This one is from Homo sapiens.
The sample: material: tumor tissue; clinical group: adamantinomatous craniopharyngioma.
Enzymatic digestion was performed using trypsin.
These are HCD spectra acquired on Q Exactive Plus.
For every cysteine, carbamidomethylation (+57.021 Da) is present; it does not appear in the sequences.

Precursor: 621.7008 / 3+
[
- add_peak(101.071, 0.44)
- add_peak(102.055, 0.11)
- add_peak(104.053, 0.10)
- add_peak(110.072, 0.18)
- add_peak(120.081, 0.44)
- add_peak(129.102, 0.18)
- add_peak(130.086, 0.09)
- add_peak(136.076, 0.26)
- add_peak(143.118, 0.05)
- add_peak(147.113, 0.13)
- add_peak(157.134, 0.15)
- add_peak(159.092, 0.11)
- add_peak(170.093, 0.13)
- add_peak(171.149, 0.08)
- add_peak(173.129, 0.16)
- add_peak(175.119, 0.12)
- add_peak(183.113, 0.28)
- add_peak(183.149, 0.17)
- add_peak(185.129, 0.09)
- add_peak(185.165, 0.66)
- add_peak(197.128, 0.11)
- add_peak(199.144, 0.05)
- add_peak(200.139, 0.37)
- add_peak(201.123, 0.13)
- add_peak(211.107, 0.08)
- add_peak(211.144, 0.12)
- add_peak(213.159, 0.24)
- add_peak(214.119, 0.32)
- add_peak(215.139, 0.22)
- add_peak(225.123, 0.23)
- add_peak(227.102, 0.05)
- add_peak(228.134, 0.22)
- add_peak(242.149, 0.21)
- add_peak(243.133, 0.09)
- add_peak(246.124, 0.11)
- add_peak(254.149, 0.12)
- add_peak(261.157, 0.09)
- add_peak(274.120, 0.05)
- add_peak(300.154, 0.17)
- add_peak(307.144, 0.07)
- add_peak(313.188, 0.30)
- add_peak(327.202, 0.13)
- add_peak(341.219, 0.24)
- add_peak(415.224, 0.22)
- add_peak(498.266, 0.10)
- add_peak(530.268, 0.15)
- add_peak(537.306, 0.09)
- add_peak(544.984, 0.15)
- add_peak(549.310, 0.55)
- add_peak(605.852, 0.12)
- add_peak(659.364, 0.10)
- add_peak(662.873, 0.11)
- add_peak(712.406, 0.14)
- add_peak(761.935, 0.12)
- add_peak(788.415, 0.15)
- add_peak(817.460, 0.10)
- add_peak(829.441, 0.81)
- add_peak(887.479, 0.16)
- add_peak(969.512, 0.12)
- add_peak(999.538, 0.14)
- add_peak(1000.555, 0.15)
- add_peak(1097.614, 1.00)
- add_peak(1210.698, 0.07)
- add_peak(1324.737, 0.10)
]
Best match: VLQVVNLPIVERPVCK - moderate; VLQVVNLPLVERPVCK - very weak
Mass alone cannot separate the I and L versions.
Measured neutral mass: 1862.081 Da
Ion assignments under the best match:
ion	m/z
Q immonium	101.071
E immonium	102.055
y1-H2O	129.102
y1-NH3	130.086
y1	147.113
a2	185.165
b2	213.159
y2	307.144
internal-VVN	313.188
internal-QVV	327.202
b3	341.219
y9 2+	549.310
y10 2+	605.852
y5	659.364
y11 2+	662.873
y12 2+	712.406
y13 2+	761.935
y6	788.415
y14-NH3 2+	817.460
y7	887.479
y8	1000.555
y9	1097.614
y10	1210.698
y11	1324.737